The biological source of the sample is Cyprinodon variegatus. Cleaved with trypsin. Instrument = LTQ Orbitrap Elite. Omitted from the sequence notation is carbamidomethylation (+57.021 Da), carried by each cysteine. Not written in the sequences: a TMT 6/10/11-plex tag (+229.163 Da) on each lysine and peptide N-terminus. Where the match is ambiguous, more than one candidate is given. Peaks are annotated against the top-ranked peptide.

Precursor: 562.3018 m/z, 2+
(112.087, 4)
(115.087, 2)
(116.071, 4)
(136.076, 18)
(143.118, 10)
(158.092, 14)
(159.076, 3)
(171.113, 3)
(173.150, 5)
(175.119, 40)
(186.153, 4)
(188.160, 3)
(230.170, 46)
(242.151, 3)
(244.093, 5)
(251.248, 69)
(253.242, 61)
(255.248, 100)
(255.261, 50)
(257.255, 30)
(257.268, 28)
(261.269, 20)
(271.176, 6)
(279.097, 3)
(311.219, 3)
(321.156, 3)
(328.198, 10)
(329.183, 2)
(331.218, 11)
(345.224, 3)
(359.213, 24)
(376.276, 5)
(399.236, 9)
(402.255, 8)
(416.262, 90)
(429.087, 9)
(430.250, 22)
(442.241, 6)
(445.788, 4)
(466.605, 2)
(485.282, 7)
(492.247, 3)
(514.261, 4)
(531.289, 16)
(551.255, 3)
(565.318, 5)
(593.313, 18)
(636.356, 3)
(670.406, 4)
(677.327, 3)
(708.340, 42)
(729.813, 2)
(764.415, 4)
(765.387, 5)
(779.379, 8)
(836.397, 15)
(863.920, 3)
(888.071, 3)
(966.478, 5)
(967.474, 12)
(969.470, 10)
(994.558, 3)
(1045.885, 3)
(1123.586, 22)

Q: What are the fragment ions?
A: {"416.262": "y4", "230.170": "intact tag", "708.340": "b4", "175.119": "y1", "359.213": "b1", "430.250": "b2", "593.313": "b3", "136.076": "immonium Y", "531.289": "y5", "836.397": "b6", "158.092": "y1-17", "331.218": "a1", "328.198": "y3-17", "399.236": "y4-17", "402.255": "a2", "779.379": "b5", "271.176": "y2-17", "244.093": "internal-N[+0.9840]AG", "765.387": "y7", "565.318": "a3", "514.261": "y5-17", "112.087": "immonium R-17", "677.327": "y6-17", "242.151": "internal-AGI", "345.224": "y3"}

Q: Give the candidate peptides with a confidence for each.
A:
  EAYN[+0.9840]AGIR 0.99

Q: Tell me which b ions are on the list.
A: b1, b2, b3, b4, b5 and b6.